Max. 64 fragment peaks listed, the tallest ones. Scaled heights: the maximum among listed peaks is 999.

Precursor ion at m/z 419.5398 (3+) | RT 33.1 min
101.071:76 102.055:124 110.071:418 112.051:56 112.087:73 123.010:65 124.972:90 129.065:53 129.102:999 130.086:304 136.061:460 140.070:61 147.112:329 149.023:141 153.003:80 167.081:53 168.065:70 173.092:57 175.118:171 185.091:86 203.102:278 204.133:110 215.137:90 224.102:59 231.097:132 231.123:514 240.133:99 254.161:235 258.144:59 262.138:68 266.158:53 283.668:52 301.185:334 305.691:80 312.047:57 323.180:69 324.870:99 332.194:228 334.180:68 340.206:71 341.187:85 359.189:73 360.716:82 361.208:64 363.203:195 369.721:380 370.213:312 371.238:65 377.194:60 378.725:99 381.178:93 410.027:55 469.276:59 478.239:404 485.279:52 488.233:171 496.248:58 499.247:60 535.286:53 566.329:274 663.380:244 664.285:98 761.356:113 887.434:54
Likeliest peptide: TEKHPPVS[Phospho]PGK 0.99
Modified residues: phosphorylation on S8 | Elemental formula: C52H86N15O19P | Precursor mass error: +1.1 ppm | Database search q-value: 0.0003 | Precursor neutral mass: 1255.598 Da | Order not fixed by the main ion series: T1-E2, P5-S8
Assigned peaks: y1-H2O (129.102), imm(H) (110.071), b4-H2O (478.239), y3 (301.185), y1 (147.112), y1-NH3 (130.086), a2 (203.102), y6-H3PO4 (566.329), y7-H3PO4 (663.380), y7-H3PO4^2 (332.194), b2 (231.097), imm(E) (102.055), y7 (761.356), y2 (204.133), internal-EK-H2O (240.133), y7^2 (381.178), b3 (359.189), internal-EK (258.144), y5-H3PO4 (469.276), b4 (496.248), internal-KH (266.158), y6-H3PO4^2 (283.668)

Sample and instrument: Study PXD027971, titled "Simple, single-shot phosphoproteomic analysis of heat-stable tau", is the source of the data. Species listed for the study: Macaca mulatta and Rattus norvegicus. Proteolytic enzyme: trypsin. The data come from Q Exactive.